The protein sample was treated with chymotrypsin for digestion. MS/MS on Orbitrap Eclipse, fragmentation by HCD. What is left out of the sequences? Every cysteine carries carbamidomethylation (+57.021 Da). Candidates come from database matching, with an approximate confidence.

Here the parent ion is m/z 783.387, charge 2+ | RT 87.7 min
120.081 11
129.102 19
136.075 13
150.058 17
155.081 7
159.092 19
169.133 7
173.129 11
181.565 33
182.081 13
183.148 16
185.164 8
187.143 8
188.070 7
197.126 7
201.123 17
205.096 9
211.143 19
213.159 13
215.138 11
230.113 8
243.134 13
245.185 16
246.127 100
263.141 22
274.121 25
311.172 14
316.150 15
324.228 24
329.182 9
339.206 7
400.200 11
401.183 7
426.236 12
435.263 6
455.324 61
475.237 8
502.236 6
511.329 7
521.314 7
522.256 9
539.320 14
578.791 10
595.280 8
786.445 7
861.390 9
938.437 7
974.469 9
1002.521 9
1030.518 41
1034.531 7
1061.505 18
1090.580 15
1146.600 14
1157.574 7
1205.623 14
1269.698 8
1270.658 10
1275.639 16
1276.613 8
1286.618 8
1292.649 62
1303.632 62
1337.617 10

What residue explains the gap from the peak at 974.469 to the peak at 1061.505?
gap=87.036; residue=serine (S); residue mass=87.032

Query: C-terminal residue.
It is methionine (M).

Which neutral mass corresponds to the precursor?
1564.759 Da, calculated as (m/z − 1.00728) × 2.

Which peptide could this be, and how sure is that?
CISDTQRISLEIM
Assignment confidence: near certain
Alternative assignments: none

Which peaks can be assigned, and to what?
y1 (150.058); y2 (263.141); y9 (1090.580); y10 (1205.623); y11 (1292.649); b2 (274.121); b7 (861.390); b8 (974.469); b9 (1061.505); b11 (1303.632); y11-NH3 (1275.639); b9-H2O++ (522.256); b10-NH3 (1157.574); b10-H2O++ (578.791); b11-NH3 (1286.618); a2 (246.127); internal-ISD (316.150)

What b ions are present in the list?
b2, b7, b8, b9 and b11.

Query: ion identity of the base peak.
That peak, m/z 246.127, is a2: the first 2 residues (CI), charge 1+, minus CO.